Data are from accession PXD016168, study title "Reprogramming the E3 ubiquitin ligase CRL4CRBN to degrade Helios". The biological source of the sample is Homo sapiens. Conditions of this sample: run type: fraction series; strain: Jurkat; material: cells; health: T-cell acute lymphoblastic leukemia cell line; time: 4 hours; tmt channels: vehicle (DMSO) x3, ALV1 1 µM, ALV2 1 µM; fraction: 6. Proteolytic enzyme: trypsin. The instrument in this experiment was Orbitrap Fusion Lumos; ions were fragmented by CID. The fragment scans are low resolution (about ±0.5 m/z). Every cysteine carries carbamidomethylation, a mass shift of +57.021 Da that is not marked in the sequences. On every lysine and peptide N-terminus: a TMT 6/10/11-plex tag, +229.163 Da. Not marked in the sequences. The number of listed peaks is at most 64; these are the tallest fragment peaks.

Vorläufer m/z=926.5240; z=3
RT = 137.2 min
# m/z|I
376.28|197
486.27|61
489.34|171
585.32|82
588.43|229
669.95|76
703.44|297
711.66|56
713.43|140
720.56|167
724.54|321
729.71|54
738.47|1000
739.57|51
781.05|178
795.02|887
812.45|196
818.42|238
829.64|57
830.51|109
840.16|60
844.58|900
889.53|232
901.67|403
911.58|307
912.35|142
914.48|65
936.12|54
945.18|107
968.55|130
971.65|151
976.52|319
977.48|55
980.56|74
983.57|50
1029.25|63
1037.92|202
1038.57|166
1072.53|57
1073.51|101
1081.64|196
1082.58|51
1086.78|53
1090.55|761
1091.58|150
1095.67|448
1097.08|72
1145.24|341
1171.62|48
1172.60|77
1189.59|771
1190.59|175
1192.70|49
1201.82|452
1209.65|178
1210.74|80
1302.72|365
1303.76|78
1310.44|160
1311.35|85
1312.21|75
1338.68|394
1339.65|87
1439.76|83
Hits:
1. QQVQVVGLQEHLVNSADDVIK, 99%
PTMs: only the fixed ones
Elemental formula: C116[13C]8H207N31[15N]2O38
Intensity explained: 87%
Cleavages seen: 19 of 20
From protein: Kinesin-like protein KIF2C (KIF2C, Q99661)
Position in protein: 427-447
Marked peaks: 738.47 b(11)(2+) | 844.58 b(13)(2+) | 795.02 b(12)(2+) | 1189.59 y(9) | 1090.55 y(8) | 1201.82 b(20)(2+) | 1095.67 b(18)(2+) | 901.67 b(14)(2+) | 1338.68 b(10) | 1302.72 y(10) | 1145.24 b(19)(2+) | 976.52 y(7) | 911.58 b(6) | 703.44 y(4) | 818.42 y(5) | 889.53 y(6) | 588.43 y(3) | 1037.92 b(17)(2+) | 376.28 y(1) | 812.45 b(5) | 1081.64 b(8) | 1209.65 b(9) | 1190.59 y(9) iso1 | 489.34 y(2) | 720.56 y(11)(2+) | 971.65 b(16)-H2O(2+) | 1091.58 y(8) iso1 | 713.43 b(4) | 968.55 b(7) | 945.18 b(15)(2+) | 1073.51 y(8)-NH3 | 1339.65 b(10) iso1 | 1439.76 y(11) | 585.32 b(3) | 1303.76 y(10) iso1 | 1172.60 y(9)-NH3 | 669.95 b(10)(2+) | 980.56 b(16)(2+) | 1097.08 y(18)(2+) | 1029.25 b(17)-H2O(2+) | 486.27 b(2) | 1072.53 y(8)-H2O | 977.48 y(7) iso1 | 936.12 b(15)-H2O(2+) | 1086.78 b(18)-H2O(2+) | 1082.58 b(8) iso1 | 983.57 y(16)(2+) | 1171.62 y(9)-H2O